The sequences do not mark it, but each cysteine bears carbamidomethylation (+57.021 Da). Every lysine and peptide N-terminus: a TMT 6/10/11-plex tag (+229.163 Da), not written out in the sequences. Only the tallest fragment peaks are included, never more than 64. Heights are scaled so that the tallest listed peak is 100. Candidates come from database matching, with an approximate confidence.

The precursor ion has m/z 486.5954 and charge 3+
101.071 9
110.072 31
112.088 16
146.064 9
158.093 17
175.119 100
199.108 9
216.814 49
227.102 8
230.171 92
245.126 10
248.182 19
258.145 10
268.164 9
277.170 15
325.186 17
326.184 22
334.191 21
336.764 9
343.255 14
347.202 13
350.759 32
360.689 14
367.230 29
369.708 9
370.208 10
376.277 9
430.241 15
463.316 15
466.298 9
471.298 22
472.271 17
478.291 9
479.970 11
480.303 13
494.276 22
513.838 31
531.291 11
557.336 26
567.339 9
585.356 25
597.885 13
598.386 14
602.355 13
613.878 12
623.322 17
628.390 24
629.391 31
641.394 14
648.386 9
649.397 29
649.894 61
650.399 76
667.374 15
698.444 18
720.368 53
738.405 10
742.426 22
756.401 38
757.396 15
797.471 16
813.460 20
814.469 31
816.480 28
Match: HVSNAPEFATR
Confidence: very high
Other possibilities: -
Chemical formula: C61[13C]4H101N18[15N]O19
Calculated mass: 1456.7626 Da
Precursor error: +1.2 ppm
Intensity explained: 36%
Backbone bonds with an ion: 9 of 10
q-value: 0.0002
Precursor neutral mass: 1456.764 Da
Order not fixed by the main ion series: A9-T10
Fragment assignments: 110.07 = imm. H; 112.09 = imm. R-17; 158.09 = y1-17; 175.12 = y1; 230.17 = tag ion; 268.16 = b3-18(2+); 277.17 = b3(2+); 325.19 = b4-18(2+); 334.19 = b4(2+); 347.20 = y3; 360.69 = y6(2+); 367.23 = b1; 369.71 = b5(2+); 466.30 = b2; 494.28 = y4; 623.32 = y5; 667.37 = b4; 720.37 = y6; 738.41 = b5

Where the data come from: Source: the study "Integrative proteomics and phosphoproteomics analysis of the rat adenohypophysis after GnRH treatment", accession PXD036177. Sample origin: Rattus norvegicus. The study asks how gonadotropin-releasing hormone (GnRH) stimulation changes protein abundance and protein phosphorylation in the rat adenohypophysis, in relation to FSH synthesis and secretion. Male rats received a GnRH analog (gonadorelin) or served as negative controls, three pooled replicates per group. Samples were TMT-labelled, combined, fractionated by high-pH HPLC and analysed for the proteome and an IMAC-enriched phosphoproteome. Sample conditions: material: adenohypophysis; multiplexed conditions: negative control and GnRH (gonadorelin) treated. The peptides result from digestion with trypsin. The instrument in this experiment was Q Exactive HF; ions were fragmented by HCD.